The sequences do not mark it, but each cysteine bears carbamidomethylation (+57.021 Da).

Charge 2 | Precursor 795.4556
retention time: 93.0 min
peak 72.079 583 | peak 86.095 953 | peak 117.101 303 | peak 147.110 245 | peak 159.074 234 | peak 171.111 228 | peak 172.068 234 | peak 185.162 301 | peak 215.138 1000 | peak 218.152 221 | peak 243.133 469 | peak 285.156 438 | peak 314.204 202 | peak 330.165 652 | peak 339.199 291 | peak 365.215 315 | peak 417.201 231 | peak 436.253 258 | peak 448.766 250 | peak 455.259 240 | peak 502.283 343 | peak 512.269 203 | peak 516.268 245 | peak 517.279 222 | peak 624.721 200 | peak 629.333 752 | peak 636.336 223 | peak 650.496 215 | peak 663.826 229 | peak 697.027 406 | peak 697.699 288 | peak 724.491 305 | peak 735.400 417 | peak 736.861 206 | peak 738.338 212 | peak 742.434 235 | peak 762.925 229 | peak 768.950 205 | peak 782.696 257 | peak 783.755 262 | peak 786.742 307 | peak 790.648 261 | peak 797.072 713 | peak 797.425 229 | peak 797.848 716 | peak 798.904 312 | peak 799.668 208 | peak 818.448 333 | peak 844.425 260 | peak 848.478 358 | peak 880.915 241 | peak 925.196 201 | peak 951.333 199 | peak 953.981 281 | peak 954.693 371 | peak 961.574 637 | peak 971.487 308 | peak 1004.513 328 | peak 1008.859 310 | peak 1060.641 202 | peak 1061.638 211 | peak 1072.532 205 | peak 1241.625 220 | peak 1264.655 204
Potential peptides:
  LESSLVLLVEAAFAK	99%
Calculated mass: 1588.9076 Da
Share of listed intensity explained: 35%
Backbone bonds with an ion: 12 of 14
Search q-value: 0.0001
Organism: Pseudomonas taiwanensis
Observed mass: 1588.897 Da
Peak identities:
imm(V): 72.079
imm(L/I): 86.095
y1: 147.110
a2: 215.138
y2: 218.152
b2: 243.133
b3: 330.165
y3: 365.215
b4: 417.201
y4: 436.253
b5-H2O: 512.269
y6: 636.336
y7: 735.400
b7: 742.434
y8: 848.478
y9: 961.574
y10: 1060.641
y10 iso1: 1061.638

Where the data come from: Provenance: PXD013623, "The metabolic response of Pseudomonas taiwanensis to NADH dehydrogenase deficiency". Species of origin: Pseudomonas taiwanensis. Recorded for this sample: strain: VLB120; material: cells. Cleaved with trypsin. Measurements were performed with 6550 iFunnel Q-TOF LC/MS as the instrument.